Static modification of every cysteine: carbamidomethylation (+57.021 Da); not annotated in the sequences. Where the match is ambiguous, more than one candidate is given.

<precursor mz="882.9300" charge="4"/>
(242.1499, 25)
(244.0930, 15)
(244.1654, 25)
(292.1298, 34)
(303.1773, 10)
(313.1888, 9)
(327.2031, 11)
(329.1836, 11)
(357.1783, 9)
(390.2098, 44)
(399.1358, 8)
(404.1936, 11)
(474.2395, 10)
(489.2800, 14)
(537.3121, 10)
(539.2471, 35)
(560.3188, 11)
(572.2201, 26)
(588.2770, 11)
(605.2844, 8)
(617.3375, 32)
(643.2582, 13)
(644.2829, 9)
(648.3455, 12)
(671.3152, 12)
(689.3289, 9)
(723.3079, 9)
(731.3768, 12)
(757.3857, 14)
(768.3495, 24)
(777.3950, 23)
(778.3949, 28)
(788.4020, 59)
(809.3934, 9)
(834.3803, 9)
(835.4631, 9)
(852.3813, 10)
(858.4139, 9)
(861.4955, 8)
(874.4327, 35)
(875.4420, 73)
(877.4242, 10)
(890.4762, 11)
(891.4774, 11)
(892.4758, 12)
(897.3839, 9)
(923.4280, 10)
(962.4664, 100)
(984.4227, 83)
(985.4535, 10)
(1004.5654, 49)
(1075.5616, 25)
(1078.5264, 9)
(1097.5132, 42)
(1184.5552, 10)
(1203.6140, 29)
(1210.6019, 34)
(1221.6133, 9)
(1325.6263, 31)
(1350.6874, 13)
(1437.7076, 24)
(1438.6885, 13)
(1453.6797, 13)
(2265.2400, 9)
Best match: MTGGLQTYASDQVQNNGLIDAFGALSSGNGAVSQR picked at isotope +1 [75%]; alternatively MTGGLQTYASDQVQNN[Deamidated]GLIDAFGALSSGNGAVSQR [10%]
From protein: Calcium-activated chloride channel regulator 1 (CLCA1, A8K7I4)
Protein positions: 451-485
Taxon: Homo sapiens
Measured neutral mass: 3527.691 Da (M+1 peak)
Ion assignments (first sequence):
242.15: int. GAL
303.18: y2
329.18: int. TGGL
390.21: y3
489.28: y4
560.32: y5
588.28: b6
617.34: y6
671.32: b7-H2O
689.33: b7
731.38: y7
788.40: y8
834.38: b8-H2O
852.38: b8
858.41: y9-NH3
875.44: y9
923.43: b9
962.47: y10
1075.56: y11
1203.61: y13
1350.69: y14

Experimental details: Sampled organism(s): Homo sapiens. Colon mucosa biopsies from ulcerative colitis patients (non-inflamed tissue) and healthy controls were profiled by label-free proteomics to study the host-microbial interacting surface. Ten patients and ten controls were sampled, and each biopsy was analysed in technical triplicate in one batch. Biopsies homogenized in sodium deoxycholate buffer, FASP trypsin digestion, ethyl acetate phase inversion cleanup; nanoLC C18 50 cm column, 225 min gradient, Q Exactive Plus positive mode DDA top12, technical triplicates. Experimental condition: material: colon mucosa biopsy (sigmoid); clinical group: healthy control; method: nanoLC C18, Q Exactive Plus, positive DDA, label-free. Enzyme: trypsin. Peptide fragmentation: HCD.